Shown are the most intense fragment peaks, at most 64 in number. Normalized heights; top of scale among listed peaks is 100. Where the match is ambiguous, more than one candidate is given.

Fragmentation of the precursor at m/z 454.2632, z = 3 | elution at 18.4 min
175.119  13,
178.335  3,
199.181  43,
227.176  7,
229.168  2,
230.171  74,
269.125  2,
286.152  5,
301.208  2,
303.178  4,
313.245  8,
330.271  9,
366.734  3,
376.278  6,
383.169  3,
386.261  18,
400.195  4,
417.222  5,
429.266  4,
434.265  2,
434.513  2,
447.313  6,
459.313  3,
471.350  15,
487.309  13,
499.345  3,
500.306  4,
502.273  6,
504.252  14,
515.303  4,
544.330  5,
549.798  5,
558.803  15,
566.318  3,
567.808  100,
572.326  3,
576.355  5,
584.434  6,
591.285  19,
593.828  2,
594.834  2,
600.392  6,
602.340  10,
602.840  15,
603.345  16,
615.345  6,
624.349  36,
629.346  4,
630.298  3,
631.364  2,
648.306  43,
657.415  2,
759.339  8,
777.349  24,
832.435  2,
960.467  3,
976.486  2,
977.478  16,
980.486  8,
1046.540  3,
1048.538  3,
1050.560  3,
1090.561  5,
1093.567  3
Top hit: LLK(tmt)EGSSNQR
ID confidence: secure, 99%
Next best: none
Molecular formula: C54[13C]4H102N17[15N]O19; Calculated mass: 1359.7673 Da; Matched intensity: 71%; Bonds covered: 9 of 9; Source protein: Eukaryotic translation initiation factor 4 gamma 1 (EIF4G1, Q04637); Residues: 1450-1459; Species: Homo sapiens; Observed mass: 1359.768 Da; Order taken from the database: none
Fragment annotation:
175.119  13 y1,
178.335  3 unknown,
199.181  43 a2,
227.176  7 b2,
229.168  2 unknown,
230.171  74 whole tag,
269.125  2 unknown,
286.152  5 y2-17,
301.208  2 unknown,
303.178  4 y2,
313.245  8 unknown,
330.271  9 unknown,
366.734  3 unknown,
376.278  6 unknown,
383.169  3 unknown,
386.261  18 unknown,
400.195  4 y3-17,
417.222  5 y3,
429.266  4 b6^2+,
434.265  2 unknown,
434.513  2 unknown,
447.313  6 unknown,
459.313  3 K(tmt)E-28 internal,
471.350  15 LK(tmt) internal,
487.309  13 K(tmt)E internal,
499.345  3 unknown,
500.306  4 unknown,
502.273  6 unknown,
504.252  14 y4,
515.303  4 unknown,
544.330  5 K(tmt)EG internal,
549.798  5 unknown,
558.803  15 y8-18^2+,
566.318  3 unknown,
567.808  100 y8^2+,
572.326  3 unknown,
576.355  5 unknown,
584.434  6 b3,
591.285  19 y5,
593.828  2 unknown,
594.834  2 unknown,
600.392  6 LK(tmt)E internal,
602.340  10 unknown,
602.840  15 unknown,
603.345  16 unknown,
615.345  6 y9-18^2+,
624.349  36 y9^2+,
629.346  4 unknown,
630.298  3 y6-18,
631.364  2 K(tmt)EGS internal,
648.306  43 y6,
657.415  2 LK(tmt)EG internal,
759.339  8 y7-18,
777.349  24 y7,
832.435  2 unknown,
960.467  3 unknown,
976.486  2 unknown,
977.478  16 unknown,
980.486  8 unknown,
1046.540  3 unknown,
1048.538  3 unknown,
1050.560  3 unknown,
1090.561  5 unknown,
1093.567  3 unknown

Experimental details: The biological source of the sample is Homo sapiens. The enzyme used for digestion was trypsin. Note that the data were acquired on Orbitrap Fusion Lumos with HCD fragmentation.